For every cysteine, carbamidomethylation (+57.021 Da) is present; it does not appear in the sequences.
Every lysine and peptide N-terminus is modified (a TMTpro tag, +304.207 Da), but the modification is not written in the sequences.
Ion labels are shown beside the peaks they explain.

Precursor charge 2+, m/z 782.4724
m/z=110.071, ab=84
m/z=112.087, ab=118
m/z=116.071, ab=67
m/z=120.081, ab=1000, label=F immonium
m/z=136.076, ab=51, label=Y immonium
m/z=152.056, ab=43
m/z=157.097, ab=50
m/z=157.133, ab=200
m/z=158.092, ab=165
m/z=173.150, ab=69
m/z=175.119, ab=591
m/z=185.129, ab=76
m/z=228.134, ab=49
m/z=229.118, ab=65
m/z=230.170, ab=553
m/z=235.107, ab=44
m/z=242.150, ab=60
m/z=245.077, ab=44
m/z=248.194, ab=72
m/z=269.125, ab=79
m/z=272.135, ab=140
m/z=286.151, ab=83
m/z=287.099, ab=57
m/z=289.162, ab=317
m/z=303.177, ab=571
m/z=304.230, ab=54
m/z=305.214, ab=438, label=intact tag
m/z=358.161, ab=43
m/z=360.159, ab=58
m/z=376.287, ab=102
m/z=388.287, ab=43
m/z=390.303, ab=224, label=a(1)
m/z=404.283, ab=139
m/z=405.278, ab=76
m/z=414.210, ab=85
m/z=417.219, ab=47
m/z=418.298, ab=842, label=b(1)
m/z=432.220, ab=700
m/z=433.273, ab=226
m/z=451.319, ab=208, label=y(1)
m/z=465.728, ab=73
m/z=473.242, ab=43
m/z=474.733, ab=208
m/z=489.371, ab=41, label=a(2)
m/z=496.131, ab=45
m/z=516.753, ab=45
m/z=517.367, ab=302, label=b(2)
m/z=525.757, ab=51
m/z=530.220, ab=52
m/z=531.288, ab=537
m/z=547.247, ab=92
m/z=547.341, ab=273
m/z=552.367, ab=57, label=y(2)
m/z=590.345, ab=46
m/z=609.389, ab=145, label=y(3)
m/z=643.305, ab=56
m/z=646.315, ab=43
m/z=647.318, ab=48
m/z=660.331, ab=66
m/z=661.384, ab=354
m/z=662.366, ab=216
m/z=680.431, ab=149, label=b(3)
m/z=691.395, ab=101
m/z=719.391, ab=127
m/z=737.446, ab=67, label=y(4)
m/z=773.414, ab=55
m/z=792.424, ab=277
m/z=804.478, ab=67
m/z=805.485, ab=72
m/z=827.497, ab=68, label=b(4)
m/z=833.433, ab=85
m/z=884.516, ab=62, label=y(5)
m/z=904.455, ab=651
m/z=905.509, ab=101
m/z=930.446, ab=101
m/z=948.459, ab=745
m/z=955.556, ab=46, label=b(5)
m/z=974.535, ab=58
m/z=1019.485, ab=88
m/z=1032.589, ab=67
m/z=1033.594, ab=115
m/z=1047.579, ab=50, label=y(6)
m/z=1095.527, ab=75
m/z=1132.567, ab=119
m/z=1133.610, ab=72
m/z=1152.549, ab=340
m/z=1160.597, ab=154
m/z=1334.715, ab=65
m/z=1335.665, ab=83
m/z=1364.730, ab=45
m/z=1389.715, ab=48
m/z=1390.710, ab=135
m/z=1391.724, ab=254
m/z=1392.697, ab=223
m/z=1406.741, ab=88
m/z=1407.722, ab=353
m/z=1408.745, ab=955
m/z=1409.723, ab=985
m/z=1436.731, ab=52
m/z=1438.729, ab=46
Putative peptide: LVYFQGTK
Probability correct: 99%
Molecular formula: C62[13C]14H120N12[15N]4O18
Error: -1.0 ppm
Source protein: Dipeptidyl peptidase 9 (DPP9, Q86TI2)
Residues whose order the peaks leave open: none
Another precursor seems to contribute: QLDMILDEQR, charge 2, m/z 782.92; its peaks: y(1) 175.12, y(2) 303.18, y(3) 432.22, y(4) 547.25, y(5) 660.33, b(3) 661.38, y(6) 773.41, b(4) 792.42, y(7) 904.46, b(5) 905.51, y(8) 1019.49, y(9) 1132.57

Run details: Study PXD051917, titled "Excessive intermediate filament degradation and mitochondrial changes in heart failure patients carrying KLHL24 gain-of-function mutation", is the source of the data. Sample origin: Homo sapiens. Proteins were proteolysed with trypsin. Spectra were recorded on Orbitrap Exploris 480 using HCD fragmentation.